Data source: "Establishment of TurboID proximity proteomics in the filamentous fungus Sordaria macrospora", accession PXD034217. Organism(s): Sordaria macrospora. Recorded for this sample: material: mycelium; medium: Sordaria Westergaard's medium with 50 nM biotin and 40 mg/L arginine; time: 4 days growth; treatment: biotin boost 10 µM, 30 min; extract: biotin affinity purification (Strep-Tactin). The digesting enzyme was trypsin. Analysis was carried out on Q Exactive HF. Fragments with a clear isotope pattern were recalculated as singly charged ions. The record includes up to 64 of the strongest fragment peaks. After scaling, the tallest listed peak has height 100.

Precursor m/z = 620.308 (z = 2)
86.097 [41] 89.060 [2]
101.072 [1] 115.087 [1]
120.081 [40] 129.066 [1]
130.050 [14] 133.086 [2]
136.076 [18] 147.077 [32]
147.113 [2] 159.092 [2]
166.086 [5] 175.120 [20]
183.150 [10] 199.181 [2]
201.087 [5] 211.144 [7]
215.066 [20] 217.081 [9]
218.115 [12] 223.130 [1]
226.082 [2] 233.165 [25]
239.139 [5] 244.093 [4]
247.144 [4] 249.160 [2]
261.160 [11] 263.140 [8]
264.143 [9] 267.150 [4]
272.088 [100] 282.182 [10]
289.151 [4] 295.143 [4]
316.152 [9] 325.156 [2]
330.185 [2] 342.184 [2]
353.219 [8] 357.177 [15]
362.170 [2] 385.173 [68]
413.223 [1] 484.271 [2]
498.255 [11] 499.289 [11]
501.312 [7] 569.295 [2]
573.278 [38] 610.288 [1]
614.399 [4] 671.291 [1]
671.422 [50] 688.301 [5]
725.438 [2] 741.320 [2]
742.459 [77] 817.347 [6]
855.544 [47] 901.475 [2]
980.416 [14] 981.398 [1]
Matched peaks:
147.077,y1
218.115,y2
289.151,y3
499.289,y5
217.081,b2
316.152,b3
610.288,b5
741.320,b6
129.066,y1-H2O
130.050,y1-NH3
201.087,y2-NH3
282.182,internal-PIA
342.184,internal-MPI
353.219,internal-PIAA
362.170,internal-DVF
413.223,internal-MPIA
86.097,immonium L/I
101.072,immonium Q
120.081,immonium F
Best match: TDVFFMPIAAQ
ID confidence: 99%
Modifications: none; Bonds covered: 7 of 10; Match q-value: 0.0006; Taxon: Sordaria macrospora; Neutral mass: 1238.601 Da; Order not shown by the fragments: T1-D2, P7-I8